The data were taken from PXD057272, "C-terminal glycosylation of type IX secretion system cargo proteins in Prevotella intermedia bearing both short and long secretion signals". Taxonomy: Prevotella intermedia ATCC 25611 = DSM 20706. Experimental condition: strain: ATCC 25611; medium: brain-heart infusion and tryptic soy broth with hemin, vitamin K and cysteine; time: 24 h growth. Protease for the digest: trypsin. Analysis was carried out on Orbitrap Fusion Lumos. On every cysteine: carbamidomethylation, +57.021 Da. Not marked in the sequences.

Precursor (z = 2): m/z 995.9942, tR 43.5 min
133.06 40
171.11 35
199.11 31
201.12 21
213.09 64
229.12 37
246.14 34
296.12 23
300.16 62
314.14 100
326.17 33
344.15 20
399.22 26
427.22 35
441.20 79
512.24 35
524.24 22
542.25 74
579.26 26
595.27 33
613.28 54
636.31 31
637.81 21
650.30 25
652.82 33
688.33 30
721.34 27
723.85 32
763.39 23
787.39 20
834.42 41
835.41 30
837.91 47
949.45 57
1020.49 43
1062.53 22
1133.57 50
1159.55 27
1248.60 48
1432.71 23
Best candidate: TPDLDAINAQHQAALDALN (confidence 99%)
Mods: none | Theoretical neutral mass: 1989.9756 Da | Bond coverage: 11 of 18 | Specificity: one end was not made by the enzyme | Stretches of unproven order: T1-P2, I7-Q12, L15-D16
Marked peaks:
133.06 → y1
171.11 → a2
199.11 → b2
213.09 → internal-PD
229.12 → y2-NH3
246.14 → y2
296.12 → b3-H2O
300.16 → y3-NH3
314.14 → b3
326.17 → internal-PDL
344.15 → internal-DLD
399.22 → a4
427.22 → b4
441.20 → internal-PDLD
512.24 → internal-PDLDA
524.24 → b5-H2O
542.25 → b5
595.27 → b6-H2O
613.28 → b6
652.82 → b12^2
688.33 → b13^2
723.85 → b14^2
837.91 → b16^2
1062.53 → y10-H2O
1133.57 → y11-H2O
1159.55 → b11-NH3
1248.60 → y12-NH3
1432.71 → y14-NH3